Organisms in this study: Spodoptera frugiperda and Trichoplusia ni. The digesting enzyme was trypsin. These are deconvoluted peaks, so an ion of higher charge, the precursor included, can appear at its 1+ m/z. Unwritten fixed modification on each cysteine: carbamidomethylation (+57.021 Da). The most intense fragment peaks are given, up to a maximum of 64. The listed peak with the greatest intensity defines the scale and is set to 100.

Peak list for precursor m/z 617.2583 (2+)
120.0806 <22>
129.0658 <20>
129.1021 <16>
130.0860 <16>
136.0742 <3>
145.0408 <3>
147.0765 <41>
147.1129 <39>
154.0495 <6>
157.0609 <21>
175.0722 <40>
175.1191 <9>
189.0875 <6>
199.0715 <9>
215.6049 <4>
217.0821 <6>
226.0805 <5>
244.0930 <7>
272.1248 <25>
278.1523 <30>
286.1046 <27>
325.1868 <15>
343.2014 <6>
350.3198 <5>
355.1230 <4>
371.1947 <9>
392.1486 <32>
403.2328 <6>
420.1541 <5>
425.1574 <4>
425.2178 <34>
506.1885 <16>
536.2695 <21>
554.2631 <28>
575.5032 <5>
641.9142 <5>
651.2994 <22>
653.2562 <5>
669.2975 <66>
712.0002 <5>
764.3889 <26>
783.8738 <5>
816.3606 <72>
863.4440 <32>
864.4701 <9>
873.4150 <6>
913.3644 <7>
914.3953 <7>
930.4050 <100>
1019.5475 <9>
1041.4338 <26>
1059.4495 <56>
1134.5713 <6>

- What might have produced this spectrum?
  1) SSENFDEFMK (confidence 99%)

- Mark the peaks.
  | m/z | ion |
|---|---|
| 147.1129 | y1 |
| 278.1523 | y2 |
| 425.2178 | y3 |
| 554.2631 | y4 |
| 669.2975 | y5 |
| 816.3606 | y6 |
| 930.4050 | y7 |
| 1059.4495 | y8 |
| 175.0722 | b2 |
| 129.1021 | y1-H2O |
| 130.0860 | y1-NH3 |
| 913.3644 | y7-NH3 |
| 1041.4338 | y8-H2O |
| 157.0609 | b2-H2O |
| 286.1046 | b3-H2O |
| 147.0765 | a2 |
| 189.0875 | int(SE-CO) |
| 199.0715 | int(SE-H2O) |
| 217.0821 | int(SE) |
| 226.0805 | int(EN-H2O) |
| 244.0930 | int(EN) |
| 392.1486 | int(FDE) |
| 506.1885 | int(ENFD) |
| 120.0806 | imm(F) |

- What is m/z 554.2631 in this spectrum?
  m/z 554.2631 represents y4, namely the last 4 residues (EFMK), charge 1+.

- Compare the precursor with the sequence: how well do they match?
  The expected m/z is 617.2583, making the error +0.1 ppm.

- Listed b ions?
  b2.

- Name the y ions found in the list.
  y1, y2, y3, y4, y5, y6, y7 and y8.